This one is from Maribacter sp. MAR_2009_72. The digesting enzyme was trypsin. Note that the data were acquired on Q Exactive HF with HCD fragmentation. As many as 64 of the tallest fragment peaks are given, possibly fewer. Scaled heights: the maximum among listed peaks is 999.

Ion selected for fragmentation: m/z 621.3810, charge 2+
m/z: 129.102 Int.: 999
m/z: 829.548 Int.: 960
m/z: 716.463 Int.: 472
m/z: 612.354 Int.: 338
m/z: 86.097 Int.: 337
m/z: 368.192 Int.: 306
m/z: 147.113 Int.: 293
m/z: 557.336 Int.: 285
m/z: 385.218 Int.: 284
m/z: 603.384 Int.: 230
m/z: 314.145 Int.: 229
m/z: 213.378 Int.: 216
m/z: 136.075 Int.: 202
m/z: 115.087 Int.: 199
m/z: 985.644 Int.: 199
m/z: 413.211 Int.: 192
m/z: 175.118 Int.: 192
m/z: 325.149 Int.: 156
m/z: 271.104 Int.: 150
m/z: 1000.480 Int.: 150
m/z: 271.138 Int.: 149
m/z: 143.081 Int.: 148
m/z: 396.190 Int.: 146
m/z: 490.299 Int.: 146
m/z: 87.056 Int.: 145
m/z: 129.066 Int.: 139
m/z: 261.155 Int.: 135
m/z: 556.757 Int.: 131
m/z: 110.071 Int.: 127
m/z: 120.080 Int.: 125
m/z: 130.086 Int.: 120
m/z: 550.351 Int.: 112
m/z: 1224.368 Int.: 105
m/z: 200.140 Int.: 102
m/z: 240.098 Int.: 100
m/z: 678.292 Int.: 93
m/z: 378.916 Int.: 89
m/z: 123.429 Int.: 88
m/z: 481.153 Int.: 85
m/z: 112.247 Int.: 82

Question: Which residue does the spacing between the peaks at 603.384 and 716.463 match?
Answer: The two peaks differ by 113.079; this matches leucine or isoleucine (L/I), residue mass 113.084.

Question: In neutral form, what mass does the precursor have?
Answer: It is 1240.747 Da, since (m/z − 1.00728) × 2 gives that value.

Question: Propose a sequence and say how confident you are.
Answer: AANGVIIINTKK
Estimated confidence: 0.99

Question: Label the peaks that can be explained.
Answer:
129.102 y1-H2O
829.548 y7
716.463 y6
86.097 imm. L/I
147.113 y1
385.218 a5
603.384 y5
314.145 b4
115.087 a2
985.644 y9
413.211 b5
271.138 int. NGV
143.081 b2
396.190 b5-NH3
490.299 y4
87.056 imm. N
130.086 y1-NH3
550.351 y10++
240.098 b3-NH3

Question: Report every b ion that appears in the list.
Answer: b2, b4 and b5.

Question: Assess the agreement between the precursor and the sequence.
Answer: The m/z calculates to 621.3824, so the error is -2.3 ppm.

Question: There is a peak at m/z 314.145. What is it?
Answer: m/z 314.145 corresponds to b4, i.e. the first 4 residues (AANG), charge 1+.